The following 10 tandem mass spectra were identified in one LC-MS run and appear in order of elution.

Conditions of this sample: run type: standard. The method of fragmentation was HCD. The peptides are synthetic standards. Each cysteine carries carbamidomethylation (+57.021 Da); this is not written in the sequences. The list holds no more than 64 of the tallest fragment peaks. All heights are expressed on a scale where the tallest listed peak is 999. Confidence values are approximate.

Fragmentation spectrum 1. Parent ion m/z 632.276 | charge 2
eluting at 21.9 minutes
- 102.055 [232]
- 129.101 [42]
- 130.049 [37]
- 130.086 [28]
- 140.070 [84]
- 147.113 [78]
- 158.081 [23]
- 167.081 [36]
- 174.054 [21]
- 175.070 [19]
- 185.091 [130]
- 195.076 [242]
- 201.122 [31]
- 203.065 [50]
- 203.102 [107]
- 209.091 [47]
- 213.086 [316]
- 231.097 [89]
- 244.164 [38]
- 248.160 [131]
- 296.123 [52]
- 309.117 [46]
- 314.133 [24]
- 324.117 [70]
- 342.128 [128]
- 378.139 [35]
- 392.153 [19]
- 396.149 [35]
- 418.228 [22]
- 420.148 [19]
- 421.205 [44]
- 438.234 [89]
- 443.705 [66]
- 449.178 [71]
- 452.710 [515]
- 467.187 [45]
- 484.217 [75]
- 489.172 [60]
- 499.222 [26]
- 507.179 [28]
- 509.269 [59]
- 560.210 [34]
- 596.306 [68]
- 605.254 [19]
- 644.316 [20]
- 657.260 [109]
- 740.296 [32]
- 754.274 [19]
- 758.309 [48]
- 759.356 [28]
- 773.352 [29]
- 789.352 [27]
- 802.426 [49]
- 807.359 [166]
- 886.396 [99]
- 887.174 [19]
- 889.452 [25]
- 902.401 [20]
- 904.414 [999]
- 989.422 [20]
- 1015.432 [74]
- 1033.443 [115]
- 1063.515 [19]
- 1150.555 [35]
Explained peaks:
mz,ion
147.113,y1
248.160,y2
807.359,y8
904.414,y9
452.710,y9(2+)
231.097,b2
129.101,y1-H2O
130.086,y1-NH3
789.352,y8-H2O
886.396,y9-H2O
443.705,y9-H2O(2+)
213.086,b2-H2O
342.128,b3-H2O
102.055,a1
203.102,a2
Potential peptides:
#1 ETEPDGGSGWTK	fairly high
Modified residues: none
Backbone bonds with an ion: 5 of 11
Stretches of unproven order: E1-T2, D5-W10

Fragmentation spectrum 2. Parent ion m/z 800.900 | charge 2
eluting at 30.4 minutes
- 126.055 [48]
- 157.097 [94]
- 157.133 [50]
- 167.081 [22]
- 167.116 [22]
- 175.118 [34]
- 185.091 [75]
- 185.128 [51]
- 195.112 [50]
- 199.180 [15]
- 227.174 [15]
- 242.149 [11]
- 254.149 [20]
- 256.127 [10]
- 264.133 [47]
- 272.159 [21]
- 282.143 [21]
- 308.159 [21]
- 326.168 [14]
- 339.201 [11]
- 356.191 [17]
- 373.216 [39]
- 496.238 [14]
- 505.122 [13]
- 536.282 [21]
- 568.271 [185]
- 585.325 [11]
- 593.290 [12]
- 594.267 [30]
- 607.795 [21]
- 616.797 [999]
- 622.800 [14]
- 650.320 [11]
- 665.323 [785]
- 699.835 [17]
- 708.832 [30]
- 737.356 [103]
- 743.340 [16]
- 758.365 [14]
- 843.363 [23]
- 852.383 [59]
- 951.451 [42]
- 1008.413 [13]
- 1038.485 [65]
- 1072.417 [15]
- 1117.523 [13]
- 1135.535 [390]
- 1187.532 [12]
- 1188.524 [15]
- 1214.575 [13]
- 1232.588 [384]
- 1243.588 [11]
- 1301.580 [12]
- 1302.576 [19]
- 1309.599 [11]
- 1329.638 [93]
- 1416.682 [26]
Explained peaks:
mz,ion
175.118,y1
373.216,y3
536.282,y4
650.320,y5
737.356,y6
852.383,y7
951.451,y8
1038.485,y9
1135.535,y10
568.271,y10(2+)
1232.588,y11
616.797,y11(2+)
1329.638,y12
665.323,y12(2+)
1416.682,y13
185.128,b2
272.159,b3
356.191,y3-NH3
1117.523,y10-H2O
1214.575,y11-H2O
607.795,y11-H2O(2+)
699.835,y13-H2O(2+)
167.116,b2-H2O
254.149,b3-H2O
157.133,a2
157.097,internal-SP-CO
167.081,internal-SP-H2O
185.091,internal-SP
195.112,internal-PP
264.133,internal-SPP-H2O
282.143,internal-SPP
496.238,internal-PPSVD
593.290,internal-PPPSVD
Potential peptides:
#1 ALSPPPSVDSNYPTR	high
Modified residues: none
Backbone bonds with an ion: 12 of 14
Stretches of unproven order: A1-L2, P13-T14

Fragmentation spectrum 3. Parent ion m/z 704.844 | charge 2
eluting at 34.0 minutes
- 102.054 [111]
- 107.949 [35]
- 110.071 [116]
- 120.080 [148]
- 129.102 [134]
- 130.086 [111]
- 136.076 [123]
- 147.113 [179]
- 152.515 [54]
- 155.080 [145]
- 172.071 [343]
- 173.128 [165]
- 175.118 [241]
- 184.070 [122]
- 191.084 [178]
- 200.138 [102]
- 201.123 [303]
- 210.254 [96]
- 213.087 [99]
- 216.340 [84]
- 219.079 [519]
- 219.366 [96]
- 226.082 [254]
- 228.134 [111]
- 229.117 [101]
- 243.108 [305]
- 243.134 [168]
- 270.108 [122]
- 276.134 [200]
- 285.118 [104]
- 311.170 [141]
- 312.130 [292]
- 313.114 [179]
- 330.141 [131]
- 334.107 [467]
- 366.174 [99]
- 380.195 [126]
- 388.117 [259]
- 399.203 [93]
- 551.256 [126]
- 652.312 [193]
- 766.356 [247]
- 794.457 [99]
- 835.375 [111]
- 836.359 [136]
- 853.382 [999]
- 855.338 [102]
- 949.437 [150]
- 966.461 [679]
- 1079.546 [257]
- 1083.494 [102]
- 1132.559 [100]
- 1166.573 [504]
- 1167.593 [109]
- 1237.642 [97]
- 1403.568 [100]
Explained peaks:
mz,ion
175.118,y1
551.256,y5
652.312,y6
766.356,y7
853.382,y8
966.461,y9
1079.546,y10
1166.573,y11
1237.642,y12
172.071,b2
243.108,b3
330.141,b4
835.375,y8-H2O
836.359,y8-NH3
949.437,y9-NH3
226.082,b3-NH3
312.130,b4-H2O
313.114,b4-NH3
173.128,internal-SL-CO
191.084,internal-SM-CO
201.123,internal-SL
219.079,internal-SM
Potential peptides:
#1 NGASLLSNTTSMGR	high
Modified residues: none
Backbone bonds with an ion: 9 of 13
Stretches of unproven order: N1-G2, T10-G13

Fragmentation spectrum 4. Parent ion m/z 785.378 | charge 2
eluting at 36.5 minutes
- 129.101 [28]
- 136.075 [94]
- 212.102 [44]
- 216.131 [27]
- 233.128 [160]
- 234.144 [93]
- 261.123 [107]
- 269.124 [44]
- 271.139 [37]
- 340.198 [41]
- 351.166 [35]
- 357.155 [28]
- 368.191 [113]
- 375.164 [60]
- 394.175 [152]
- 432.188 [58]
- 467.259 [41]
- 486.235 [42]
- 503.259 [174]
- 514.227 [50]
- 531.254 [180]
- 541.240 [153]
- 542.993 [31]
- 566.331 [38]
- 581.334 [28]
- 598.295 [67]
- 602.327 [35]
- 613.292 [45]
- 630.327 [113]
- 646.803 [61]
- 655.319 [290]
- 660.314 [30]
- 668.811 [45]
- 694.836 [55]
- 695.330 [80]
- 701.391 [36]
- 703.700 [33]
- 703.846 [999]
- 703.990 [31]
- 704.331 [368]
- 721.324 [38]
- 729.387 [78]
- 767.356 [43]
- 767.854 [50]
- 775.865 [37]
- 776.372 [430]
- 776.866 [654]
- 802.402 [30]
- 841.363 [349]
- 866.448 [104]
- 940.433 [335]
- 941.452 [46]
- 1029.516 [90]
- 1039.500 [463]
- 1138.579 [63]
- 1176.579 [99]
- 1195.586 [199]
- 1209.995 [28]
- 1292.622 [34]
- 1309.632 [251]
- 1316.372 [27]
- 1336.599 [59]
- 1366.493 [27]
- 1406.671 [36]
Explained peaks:
mz,ion
234.144,y2
394.175,y3
541.240,y4
841.363,y6
940.433,y7
1039.500,y8
1138.579,y9
1195.586,y10
598.295,y10(2+)
1309.632,y11
655.319,y11(2+)
1406.671,y12
703.846,y12(2+)
261.123,b2
375.164,b3
432.188,b4
531.254,b5
630.327,b6
729.387,b7
866.448,b8
1029.516,b9
1176.579,b10
1336.599,b11
668.811,b11(2+)
129.101,y1-H2O
216.131,y2-H2O
646.803,y11-NH3(2+)
694.836,y12-H2O(2+)
695.330,y12-NH3(2+)
357.155,b3-H2O
514.227,b5-NH3
613.292,b6-NH3
233.128,a2
503.259,a5
602.327,a6
701.391,a7
776.372,parent-H2O(2+)
776.866,parent-NH3(2+)
212.102,internal-PN
269.124,internal-PNG
271.139,internal-NGV
368.191,internal-PNGV
467.259,internal-PNGVV
566.331,internal-PNGVVV
136.075,immonium Y
Potential peptides:
#1 YPNGVVVHYFCSK	high
Modified residues: only the fixed ones
Backbone bonds with an ion: 11 of 12
Stretches of unproven order: S12-K13

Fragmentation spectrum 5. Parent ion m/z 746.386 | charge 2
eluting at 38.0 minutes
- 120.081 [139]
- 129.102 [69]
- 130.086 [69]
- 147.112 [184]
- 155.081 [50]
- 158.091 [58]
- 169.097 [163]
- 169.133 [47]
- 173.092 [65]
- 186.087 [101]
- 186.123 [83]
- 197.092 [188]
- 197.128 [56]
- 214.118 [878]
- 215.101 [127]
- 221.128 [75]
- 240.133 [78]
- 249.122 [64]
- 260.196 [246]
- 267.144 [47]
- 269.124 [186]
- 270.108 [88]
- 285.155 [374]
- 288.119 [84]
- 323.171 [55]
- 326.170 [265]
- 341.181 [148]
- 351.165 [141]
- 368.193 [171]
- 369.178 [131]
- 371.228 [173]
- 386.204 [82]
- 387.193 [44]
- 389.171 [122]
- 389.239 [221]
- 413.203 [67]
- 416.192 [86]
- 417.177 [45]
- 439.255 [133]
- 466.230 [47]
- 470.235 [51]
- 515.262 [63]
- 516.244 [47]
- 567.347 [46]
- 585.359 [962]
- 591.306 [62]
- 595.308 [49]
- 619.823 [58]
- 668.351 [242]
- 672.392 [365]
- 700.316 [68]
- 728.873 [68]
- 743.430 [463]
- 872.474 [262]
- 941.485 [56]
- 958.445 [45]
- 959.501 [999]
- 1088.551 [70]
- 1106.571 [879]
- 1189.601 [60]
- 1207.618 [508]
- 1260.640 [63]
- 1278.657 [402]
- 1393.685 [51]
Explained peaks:
mz,ion
147.112,y1
260.196,y2
389.239,y3
585.359,y5
672.392,y6
743.430,y7
872.474,y8
959.501,y9
1106.571,y10
1207.618,y11
1278.657,y12
214.118,b2
285.155,b3
386.204,b4
129.102,y1-H2O
130.086,y1-NH3
371.228,y3-H2O
567.347,y5-H2O
941.485,y9-H2O
1088.551,y10-H2O
1189.601,y11-H2O
595.308,y11-H2O(2+)
1260.640,y12-H2O
197.092,b2-NH3
267.144,b3-H2O
368.193,b4-H2O
369.178,b4-NH3
515.262,b5-H2O
516.244,b5-NH3
186.123,a2
155.081,internal-AT-H2O
158.091,internal-NA-CO
169.133,internal-PV-CO
173.092,internal-AT
186.087,internal-NA
197.128,internal-PV
221.128,internal-TF-CO
249.122,internal-TF
270.108,internal-SEA-H2O
288.119,internal-SEA
326.170,internal-PVE
413.203,internal-SPVE
439.255,internal-PVEL
120.081,immonium F
Potential peptides:
#1 VNATFSEASPVELK	high
Modified residues: none
Backbone bonds with an ion: 11 of 13
Stretches of unproven order: V1-N2, P10-V11

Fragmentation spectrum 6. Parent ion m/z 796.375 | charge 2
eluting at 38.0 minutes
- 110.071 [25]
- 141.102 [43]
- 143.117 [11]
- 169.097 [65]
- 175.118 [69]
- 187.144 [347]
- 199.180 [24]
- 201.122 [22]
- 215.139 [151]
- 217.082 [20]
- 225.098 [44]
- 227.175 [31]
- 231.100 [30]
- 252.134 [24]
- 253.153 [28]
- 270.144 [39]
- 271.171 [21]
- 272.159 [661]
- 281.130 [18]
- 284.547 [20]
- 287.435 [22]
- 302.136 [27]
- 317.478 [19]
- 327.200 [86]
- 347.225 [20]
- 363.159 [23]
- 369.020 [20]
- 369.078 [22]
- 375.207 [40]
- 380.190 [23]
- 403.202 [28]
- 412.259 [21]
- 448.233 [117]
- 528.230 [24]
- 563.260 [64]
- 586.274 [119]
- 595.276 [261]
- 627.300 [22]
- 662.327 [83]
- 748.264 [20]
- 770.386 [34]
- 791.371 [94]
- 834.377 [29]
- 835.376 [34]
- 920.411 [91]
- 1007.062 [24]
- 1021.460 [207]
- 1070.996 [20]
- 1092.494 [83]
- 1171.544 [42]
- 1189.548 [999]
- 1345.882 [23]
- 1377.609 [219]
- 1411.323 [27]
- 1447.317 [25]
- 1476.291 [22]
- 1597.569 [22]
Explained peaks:
mz,ion
175.118,y1
448.233,y3
563.260,y4
662.327,y5
791.371,y6
920.411,y7
1021.460,y8
1092.494,y9
1189.548,y10
595.276,y10(2+)
1377.609,y12
215.139,b2
272.159,b3
403.202,b4
1171.544,y10-H2O
586.274,y10-H2O(2+)
187.144,a2
375.207,a4
141.102,internal-PA-CO
169.097,internal-PA
252.134,internal-PAT-H2O
270.144,internal-PAT
302.136,internal-ATE
528.230,internal-PATEE
627.300,internal-PATEEV
Potential peptides:
#1 TIGMPATEEVDCIR	high
Modified residues: only the fixed ones
Backbone bonds with an ion: 11 of 13
Stretches of unproven order: T1-I2, C12-I13

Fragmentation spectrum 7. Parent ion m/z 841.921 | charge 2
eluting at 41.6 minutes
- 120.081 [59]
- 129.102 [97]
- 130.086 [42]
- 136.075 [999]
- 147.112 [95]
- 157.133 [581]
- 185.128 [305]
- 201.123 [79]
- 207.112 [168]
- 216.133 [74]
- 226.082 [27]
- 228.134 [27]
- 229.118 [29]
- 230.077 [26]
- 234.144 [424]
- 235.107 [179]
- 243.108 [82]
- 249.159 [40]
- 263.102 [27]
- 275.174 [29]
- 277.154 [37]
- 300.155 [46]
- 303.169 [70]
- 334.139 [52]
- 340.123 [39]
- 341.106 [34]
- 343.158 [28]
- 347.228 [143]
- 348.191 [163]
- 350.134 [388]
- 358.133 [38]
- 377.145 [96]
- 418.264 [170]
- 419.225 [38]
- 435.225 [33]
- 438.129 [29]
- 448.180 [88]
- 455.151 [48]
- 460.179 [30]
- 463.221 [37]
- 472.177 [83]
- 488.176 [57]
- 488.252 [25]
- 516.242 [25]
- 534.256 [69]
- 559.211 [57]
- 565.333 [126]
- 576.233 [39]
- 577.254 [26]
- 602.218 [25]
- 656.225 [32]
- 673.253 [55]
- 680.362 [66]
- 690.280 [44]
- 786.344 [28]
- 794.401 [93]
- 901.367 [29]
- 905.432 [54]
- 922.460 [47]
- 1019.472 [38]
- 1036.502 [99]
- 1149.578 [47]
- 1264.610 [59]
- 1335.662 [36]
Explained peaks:
mz,ion
147.112,y1
234.144,y2
347.228,y3
418.264,y4
565.333,y5
680.362,y6
794.401,y7
922.460,y8
1036.502,y9
1149.578,y10
1264.610,y11
185.128,b2
348.191,b3
419.225,b4
534.256,b5
129.102,y1-H2O
130.086,y1-NH3
216.133,y2-H2O
905.432,y8-NH3
1019.472,y9-NH3
516.242,b5-H2O
157.133,a2
201.123,internal-IS
207.112,internal-YA-CO
228.134,internal-LN
229.118,internal-DL
230.077,internal-ND
235.107,internal-YA
243.108,internal-NQ
249.159,internal-IY-CO
263.102,internal-DF
277.154,internal-IY
300.155,internal-ADL
334.139,internal-DFA
343.158,internal-DLN
350.134,internal-YAD
358.133,internal-QND
377.145,internal-NDF
448.180,internal-NDFA
463.221,internal-IYAD
472.177,internal-NQND
120.081,immonium F
136.075,immonium Y
Potential peptides:
#1 AIYADLNQNDFAISK	high
Modified residues: none
Backbone bonds with an ion: 13 of 14
Stretches of unproven order: A1-I2

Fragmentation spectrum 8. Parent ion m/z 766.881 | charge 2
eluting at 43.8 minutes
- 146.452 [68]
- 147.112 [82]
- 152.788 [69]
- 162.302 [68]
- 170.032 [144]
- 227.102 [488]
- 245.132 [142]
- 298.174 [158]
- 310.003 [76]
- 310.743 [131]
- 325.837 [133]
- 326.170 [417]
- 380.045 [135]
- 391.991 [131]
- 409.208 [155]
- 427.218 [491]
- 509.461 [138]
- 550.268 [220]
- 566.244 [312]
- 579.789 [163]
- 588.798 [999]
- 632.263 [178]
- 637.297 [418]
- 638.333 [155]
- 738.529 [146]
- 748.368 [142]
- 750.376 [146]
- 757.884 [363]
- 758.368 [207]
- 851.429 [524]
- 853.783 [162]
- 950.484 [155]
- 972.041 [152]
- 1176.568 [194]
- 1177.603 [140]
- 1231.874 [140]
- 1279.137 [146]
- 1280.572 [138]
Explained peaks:
mz,ion
550.268,y4
637.297,y5
750.376,y6
851.429,y7
950.484,y8
1176.568,y10
588.798,y10(2+)
638.333,y11(2+)
579.789,y10-H2O(2+)
566.244,b5-NH3
757.884,parent-H2O(2+)
758.368,parent-NH3(2+)
227.102,internal-PE
298.174,internal-LSP
326.170,internal-EVP
427.218,internal-PEVT
Potential peptides:
#1 QEVPEVTLSPDYR	high
Modified residues: none
Backbone bonds with an ion: 7 of 12
Stretches of unproven order: Q1-E2, P4-E5, P10-R13

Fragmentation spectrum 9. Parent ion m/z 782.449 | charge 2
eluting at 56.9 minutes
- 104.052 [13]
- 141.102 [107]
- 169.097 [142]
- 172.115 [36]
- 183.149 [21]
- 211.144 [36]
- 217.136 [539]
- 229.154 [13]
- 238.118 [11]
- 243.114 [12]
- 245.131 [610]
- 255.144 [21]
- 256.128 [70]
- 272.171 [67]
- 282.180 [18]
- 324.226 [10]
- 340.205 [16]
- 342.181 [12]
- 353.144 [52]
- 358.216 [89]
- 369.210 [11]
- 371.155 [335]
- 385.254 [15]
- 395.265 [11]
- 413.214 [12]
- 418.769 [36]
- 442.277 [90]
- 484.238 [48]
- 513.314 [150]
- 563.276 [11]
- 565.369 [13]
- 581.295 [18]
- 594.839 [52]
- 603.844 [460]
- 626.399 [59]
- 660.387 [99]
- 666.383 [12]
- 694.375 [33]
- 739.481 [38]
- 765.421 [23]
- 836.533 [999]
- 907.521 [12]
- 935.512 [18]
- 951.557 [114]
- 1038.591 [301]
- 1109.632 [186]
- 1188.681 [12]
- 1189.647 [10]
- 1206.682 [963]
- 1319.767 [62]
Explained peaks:
mz,ion
272.171,y2
385.254,y3
442.277,y4
513.314,y5
626.399,y6
739.481,y7
836.533,y8
418.769,y8(2+)
951.557,y9
1038.591,y10
1109.632,y11
1206.682,y12
603.844,y12(2+)
1319.767,y13
660.387,y13(2+)
245.131,b2
358.216,b3
255.144,y2-NH3
1188.681,y12-H2O
1189.647,y12-NH3
594.839,y12-H2O(2+)
340.205,b3-H2O
217.136,a2
141.102,internal-PA-CO
169.097,internal-PA
183.149,internal-LP-CO
211.144,internal-LP
238.118,internal-PAS-H2O
256.128,internal-PAS
282.180,internal-LPA
324.226,internal-LLP
369.210,internal-LPAS
371.155,internal-PASD
395.265,internal-LLPA
565.369,internal-PLLAGL
581.295,internal-PASDPL
104.052,immonium M
Potential peptides:
#1 MLLPASDPLLAGLPR	high
Modified residues: none
Backbone bonds with an ion: 12 of 14
Stretches of unproven order: M1-L2, P14-R15

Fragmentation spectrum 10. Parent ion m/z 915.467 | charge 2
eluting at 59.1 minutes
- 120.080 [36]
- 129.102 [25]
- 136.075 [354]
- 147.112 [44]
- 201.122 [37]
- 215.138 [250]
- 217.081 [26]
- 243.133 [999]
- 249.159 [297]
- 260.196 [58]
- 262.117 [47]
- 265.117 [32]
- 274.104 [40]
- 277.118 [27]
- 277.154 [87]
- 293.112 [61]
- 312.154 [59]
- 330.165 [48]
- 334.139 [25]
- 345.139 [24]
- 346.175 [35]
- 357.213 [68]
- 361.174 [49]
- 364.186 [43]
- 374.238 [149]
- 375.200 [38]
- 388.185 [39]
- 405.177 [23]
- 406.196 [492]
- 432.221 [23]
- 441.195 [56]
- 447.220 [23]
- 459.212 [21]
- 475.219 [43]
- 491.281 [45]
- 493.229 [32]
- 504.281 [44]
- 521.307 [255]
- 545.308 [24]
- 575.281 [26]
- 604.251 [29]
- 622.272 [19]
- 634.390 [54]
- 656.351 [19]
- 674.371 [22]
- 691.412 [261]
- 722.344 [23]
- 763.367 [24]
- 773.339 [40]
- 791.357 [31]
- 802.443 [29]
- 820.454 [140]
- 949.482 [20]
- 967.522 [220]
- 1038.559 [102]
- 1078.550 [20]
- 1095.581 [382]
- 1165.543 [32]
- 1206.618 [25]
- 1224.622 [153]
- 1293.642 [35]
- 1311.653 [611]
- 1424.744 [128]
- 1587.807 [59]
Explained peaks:
mz,ion
147.112,y1
260.196,y2
374.238,y3
521.307,y4
634.390,y5
691.412,y6
820.454,y7
967.522,y8
1038.559,y9
1095.581,y10
1224.622,y11
1311.653,y12
1424.744,y13
1587.807,y14
243.133,b2
406.196,b3
129.102,y1-H2O
357.213,y3-NH3
504.281,y4-NH3
802.443,y7-H2O
1078.550,y10-NH3
1206.618,y11-H2O
1293.642,y12-H2O
388.185,b3-H2O
215.138,a2
201.122,internal-IS
217.081,internal-SE
249.159,internal-YI-CO
262.117,internal-FN
265.117,internal-EY-CO
274.104,internal-SEG
277.118,internal-FE
277.154,internal-YI
293.112,internal-EY
312.154,internal-ISE-H2O
330.165,internal-ISE
334.139,internal-FEG
345.139,internal-SEGA
346.175,internal-YIS-H2O
364.186,internal-YIS
375.200,internal-LFN
405.177,internal-EGAF
432.221,internal-GLFN
447.220,internal-FEGL
493.229,internal-EYIS
120.080,immonium F
136.075,immonium Y
Potential peptides:
#1 LEYISEGAFEGLFNLK	high
Modified residues: none
Backbone bonds with an ion: 14 of 15
Stretches of unproven order: L1-E2